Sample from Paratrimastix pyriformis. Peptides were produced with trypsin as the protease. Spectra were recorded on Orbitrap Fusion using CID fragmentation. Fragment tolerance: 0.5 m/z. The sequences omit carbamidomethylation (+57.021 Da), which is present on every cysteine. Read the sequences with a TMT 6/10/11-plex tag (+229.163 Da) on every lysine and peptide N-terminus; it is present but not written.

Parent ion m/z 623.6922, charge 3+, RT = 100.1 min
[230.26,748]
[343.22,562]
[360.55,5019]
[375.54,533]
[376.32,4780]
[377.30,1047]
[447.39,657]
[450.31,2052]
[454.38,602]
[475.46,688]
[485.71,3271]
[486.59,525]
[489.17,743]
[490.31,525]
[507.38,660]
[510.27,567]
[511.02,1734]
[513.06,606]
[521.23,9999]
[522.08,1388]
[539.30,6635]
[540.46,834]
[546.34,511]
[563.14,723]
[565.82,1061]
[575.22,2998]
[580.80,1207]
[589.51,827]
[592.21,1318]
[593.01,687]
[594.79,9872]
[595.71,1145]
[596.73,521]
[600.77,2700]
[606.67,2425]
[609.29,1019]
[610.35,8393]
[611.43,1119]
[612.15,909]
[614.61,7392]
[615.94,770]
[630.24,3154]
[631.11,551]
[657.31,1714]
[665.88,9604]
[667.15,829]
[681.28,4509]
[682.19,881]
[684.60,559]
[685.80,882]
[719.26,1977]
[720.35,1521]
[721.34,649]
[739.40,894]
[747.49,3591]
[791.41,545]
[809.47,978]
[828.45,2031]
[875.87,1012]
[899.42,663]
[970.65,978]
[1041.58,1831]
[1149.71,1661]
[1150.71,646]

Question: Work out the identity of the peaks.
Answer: [(521.23, "b8++"), (594.79, "b9++"), (665.88, "b11++"), (610.35, "y3"), (539.30, "y2"), (376.32, "y1"), (681.28, "y4"), (747.49, "b12++"), (485.71, "y7++ or b7++"), (630.24, "b10++"), (606.67, "y9++"), (450.31, "y6++ or b6++"), (828.45, "y5"), (1041.58, "b8"), (657.31, "b4"), (611.43, "y3 isotope"), (377.30, "y1 isotope"), (970.65, "y7 or b7"), (682.19, "y4 isotope"), (540.46, "y2 isotope"), (510.27, "b3-H2O")]

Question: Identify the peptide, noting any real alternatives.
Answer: RAAEIEAAFAAYK
Match confidence: firm, 99%

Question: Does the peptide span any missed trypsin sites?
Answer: 1, on the C-terminal side of R1.

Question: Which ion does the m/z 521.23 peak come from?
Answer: m/z 521.23 is labelled b8++, which refers to the first 8 residues (RAAEIEAA), charge 2+.

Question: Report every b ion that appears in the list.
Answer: b4, b8, b9, b10, b11 and b12.

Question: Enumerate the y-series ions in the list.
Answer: y1, y2, y3, y4, y5 and y9.